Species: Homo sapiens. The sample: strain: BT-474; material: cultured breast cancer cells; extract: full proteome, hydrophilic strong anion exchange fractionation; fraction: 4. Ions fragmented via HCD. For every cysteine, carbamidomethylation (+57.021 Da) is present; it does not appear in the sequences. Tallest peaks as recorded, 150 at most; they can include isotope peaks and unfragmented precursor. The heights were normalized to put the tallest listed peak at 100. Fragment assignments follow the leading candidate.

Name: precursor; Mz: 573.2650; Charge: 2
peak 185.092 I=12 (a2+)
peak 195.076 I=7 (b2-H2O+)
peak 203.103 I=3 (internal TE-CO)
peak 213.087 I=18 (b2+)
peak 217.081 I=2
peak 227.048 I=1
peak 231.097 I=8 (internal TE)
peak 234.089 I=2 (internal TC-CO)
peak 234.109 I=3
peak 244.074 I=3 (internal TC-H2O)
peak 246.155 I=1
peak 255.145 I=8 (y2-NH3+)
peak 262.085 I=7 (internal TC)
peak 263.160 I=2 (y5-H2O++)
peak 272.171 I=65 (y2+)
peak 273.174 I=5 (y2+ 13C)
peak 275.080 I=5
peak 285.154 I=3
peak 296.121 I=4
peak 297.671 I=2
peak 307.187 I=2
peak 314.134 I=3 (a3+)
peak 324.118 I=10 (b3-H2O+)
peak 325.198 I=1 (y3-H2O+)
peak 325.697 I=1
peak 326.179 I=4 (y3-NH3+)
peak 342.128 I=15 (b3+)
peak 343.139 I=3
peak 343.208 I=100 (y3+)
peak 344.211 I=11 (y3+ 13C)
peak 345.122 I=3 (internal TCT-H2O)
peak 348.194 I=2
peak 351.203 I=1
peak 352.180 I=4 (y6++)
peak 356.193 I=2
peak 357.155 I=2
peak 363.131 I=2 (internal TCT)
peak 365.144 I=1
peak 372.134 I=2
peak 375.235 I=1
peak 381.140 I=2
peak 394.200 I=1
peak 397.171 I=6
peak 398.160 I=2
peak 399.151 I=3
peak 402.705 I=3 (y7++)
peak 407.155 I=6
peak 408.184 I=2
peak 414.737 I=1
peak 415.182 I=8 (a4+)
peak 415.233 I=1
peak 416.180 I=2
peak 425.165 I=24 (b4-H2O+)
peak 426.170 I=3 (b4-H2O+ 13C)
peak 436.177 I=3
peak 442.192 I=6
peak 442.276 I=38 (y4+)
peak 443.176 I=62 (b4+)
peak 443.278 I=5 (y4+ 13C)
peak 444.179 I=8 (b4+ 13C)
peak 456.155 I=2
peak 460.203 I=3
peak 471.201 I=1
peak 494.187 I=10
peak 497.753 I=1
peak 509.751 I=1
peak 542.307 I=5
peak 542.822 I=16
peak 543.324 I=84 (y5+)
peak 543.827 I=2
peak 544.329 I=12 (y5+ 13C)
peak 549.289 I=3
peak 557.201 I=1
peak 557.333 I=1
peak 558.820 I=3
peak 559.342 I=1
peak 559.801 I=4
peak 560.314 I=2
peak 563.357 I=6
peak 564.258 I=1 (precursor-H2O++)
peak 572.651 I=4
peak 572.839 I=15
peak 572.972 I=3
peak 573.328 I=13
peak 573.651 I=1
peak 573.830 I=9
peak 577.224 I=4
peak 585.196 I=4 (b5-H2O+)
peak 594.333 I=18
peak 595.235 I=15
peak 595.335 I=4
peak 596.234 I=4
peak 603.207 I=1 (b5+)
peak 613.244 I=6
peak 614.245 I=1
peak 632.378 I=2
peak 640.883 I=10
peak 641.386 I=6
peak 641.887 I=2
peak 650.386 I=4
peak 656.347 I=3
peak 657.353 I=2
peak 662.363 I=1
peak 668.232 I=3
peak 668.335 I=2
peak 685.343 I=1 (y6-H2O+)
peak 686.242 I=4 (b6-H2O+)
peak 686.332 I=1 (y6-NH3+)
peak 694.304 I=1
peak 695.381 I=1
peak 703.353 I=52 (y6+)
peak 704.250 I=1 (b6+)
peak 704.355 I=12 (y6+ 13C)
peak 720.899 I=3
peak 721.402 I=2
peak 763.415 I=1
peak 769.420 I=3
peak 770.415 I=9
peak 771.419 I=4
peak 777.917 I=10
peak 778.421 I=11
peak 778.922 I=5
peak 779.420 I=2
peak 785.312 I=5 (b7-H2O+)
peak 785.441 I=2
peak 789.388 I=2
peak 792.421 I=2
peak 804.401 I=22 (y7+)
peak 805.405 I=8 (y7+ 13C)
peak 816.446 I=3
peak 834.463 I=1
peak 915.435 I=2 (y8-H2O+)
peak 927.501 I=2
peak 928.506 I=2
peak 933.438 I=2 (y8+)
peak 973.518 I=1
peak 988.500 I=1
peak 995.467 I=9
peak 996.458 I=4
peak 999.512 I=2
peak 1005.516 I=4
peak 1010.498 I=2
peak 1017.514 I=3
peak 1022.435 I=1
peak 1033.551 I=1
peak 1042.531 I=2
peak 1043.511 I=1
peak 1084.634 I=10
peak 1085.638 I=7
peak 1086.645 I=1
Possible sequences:
1. [-17.0265]-QTETCTVAPR | 99%
Modified residues: cyclisation to pyroglutamate on the N-terminus
Theoretical neutral mass: 1144.5183 Da
Error: -2.5 ppm
Bonds covered: 7 of 9
Protein match: Trefoil factor 1 (TFF1, P04155)
Residues: 27-36
Species: Homo sapiens
Precursor neutral mass: 1144.515 Da